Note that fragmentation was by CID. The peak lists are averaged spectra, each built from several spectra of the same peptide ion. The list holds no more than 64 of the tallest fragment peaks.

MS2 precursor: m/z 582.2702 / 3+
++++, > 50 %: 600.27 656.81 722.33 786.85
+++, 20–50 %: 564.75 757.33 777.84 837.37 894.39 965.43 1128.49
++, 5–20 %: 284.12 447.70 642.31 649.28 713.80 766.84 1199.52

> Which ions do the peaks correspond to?
642.31 y5, 757.33 y6 +D, 894.39 y7 +H, 447.70 y7++, 965.43 y8 +A, 1128.49 y9 +Y, 564.75 y9++, 1199.52 y10 +A, 600.27 y10++, 656.81 y11++ +L, 722.33 y12++ +M, 786.85 y13++ +E, 837.37 y14++ +T, 777.84 y13-H2O++, 284.12 b3-H2O

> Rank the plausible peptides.
1) ATEMLAYAHDTQHEK (0.99)

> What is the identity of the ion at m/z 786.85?
That peak, m/z 786.85, is y13++: the last 13 residues (EMLAYAHDTQHEK), charge 2+.